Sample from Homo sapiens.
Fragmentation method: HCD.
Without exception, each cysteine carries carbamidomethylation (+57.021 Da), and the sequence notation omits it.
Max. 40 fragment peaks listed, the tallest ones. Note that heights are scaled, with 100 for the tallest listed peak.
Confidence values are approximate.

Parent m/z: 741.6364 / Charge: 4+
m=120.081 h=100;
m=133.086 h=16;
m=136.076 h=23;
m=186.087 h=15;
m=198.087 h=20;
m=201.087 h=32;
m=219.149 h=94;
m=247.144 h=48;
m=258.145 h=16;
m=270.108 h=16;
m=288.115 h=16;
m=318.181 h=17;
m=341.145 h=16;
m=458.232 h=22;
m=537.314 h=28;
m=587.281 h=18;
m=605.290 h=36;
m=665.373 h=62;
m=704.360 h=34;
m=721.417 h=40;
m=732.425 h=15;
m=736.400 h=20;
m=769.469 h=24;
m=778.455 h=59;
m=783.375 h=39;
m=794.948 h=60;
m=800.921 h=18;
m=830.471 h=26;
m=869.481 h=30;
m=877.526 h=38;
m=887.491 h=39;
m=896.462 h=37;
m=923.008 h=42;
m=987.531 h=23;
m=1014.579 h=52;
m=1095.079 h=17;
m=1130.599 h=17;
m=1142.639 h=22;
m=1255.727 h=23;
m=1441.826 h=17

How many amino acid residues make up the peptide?
Its length is 30 residues.

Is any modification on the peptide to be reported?
The answer is no.

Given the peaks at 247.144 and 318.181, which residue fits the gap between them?
Taking the difference yields 71.037, in agreement with alanine (A), residue mass 71.037.

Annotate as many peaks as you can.
537.314: y5
665.373: y7 +GA
778.455: y8 +L
877.526: y9 +V
1014.579: y10 +H
1142.639: y11 +Q
1255.727: y12 +L
1441.826: y14 +SV
721.417: y14^2
794.948: y15^2 +F
830.471: y16^2 +A
887.491: y17^2 +N
923.008: y18^2 +A
987.531: y19^2 +E
1095.079: y22^2 +GSA
1130.599: y23^2 +A
247.144: b2 +FV
318.181: b3 +A
605.290: b6 +ESA
704.360: b7 +V
587.281: b6-H2O
219.149: a2
186.087: internal AN
201.087: internal AE
258.145: internal SAV
120.081: imm F

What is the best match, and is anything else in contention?
FVAESAVAGSAEANAFSVLQHVLGAGPHVK
How sure: almost certain, 99%

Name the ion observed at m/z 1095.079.
The m/z 1095.079 peak is y22^2, meaning the last 22 residues (GSAEANAFSVLQHVLGAGPHVK), charge 2+.

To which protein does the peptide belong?
Cytochrome b-c1 complex subunit 2, mitochondrial (UQCRC2, P22695), residues 271 to 300.